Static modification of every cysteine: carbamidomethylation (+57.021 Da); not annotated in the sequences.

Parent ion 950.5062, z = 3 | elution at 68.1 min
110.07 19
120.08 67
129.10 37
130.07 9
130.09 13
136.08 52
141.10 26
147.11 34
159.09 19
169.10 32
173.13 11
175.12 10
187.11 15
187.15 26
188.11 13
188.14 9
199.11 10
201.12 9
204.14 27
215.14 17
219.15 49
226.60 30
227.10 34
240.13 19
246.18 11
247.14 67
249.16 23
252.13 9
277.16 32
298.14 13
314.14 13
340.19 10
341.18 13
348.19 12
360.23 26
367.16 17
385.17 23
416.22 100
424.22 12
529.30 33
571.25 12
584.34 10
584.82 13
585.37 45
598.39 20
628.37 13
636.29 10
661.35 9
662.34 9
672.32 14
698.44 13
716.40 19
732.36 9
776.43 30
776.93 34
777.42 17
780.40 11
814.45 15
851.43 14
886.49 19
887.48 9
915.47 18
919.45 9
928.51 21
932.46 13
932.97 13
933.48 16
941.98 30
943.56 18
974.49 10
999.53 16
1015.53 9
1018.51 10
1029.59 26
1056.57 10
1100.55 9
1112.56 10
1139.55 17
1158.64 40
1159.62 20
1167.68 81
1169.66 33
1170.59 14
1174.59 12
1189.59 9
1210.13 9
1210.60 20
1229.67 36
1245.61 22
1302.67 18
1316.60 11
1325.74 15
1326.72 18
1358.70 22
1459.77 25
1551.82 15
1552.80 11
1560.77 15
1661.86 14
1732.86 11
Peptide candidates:
1. VFLAAATLRPETMYGQTNAWVLPDGK	90%
PTMs: none | Calculated mass: 2848.4582 Da | Precursor error: +13.5 ppm | Share of listed intensity explained: 34% | Bond coverage: 13 of 25 | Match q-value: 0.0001
Assignments: {"y1": 147.11, "y2": 204.14, "y4": 416.22, "y5": 529.30, "y6": 628.37, "y7": 814.45, "y9": 999.53, "y21^2": 1174.59, "y22^2": 1210.13, "y23^2": 1245.61, "b2": 247.14, "b3": 360.23, "b9": 943.56, "b11": 1169.66, "b19^2": 1018.51, "y1-18": 129.10, "y1-17": 130.09, "y2-17": 187.11, "b16-17": 1732.86, "b18-17^2": 974.49, "a2": 219.15, "imm. F": 120.08, "imm. Y": 136.08, "imm. W": 159.09}

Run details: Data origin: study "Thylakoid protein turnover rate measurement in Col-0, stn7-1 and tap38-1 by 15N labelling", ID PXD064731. The sample material stems from Arabidopsis thaliana. Conditions of this sample: strain: Col-0; genotype: wild type; treatment: 15N metabolic labelling. Cleavage enzyme: trypsin. Run on Orbitrap Exploris 240, fragmented with HCD.